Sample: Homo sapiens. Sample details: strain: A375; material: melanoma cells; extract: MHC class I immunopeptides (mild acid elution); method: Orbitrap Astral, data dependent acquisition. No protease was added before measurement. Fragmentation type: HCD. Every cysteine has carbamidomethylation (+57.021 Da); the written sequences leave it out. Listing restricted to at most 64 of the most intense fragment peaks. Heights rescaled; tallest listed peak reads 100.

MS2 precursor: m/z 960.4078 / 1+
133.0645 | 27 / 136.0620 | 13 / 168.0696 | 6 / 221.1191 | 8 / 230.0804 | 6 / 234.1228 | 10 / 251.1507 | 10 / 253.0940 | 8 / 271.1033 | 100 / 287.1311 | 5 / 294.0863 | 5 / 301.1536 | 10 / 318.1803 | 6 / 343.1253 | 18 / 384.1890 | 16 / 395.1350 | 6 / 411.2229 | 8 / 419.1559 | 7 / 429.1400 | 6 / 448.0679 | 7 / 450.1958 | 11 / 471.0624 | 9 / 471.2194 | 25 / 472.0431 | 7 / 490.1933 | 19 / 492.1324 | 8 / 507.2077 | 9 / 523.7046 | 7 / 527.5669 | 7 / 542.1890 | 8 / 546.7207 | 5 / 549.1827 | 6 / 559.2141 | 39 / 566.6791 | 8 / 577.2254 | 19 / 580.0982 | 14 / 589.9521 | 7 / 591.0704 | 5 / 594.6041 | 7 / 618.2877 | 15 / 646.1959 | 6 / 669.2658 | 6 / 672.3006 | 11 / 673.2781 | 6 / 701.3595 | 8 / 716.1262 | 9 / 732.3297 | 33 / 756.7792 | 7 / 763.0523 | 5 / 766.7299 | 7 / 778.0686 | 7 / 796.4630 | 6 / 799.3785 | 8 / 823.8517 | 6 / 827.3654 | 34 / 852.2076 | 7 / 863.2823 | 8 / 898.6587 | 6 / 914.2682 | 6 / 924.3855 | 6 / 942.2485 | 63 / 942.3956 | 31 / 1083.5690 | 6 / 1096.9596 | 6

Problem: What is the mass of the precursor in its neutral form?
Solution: 959.401 Da, found by subtracting 1.00728 from the m/z and multiplying the difference by 1.

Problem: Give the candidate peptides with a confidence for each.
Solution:
1. (ac)-ADNFSLHD, probability 99%

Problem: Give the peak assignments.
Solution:
230.0804,internal DN
251.1507,internal LH
253.0940,y2-H2O
271.1033,y2
343.1253,b3
384.1890,y3
471.2194,y4
490.1933,b4
559.2141,b5-H2O
577.2254,b5
618.2877,y5
672.3006,b6-H2O
673.2781,b6-NH3
732.3297,y6
799.3785,a7
827.3654,b7
942.3956,p-H2O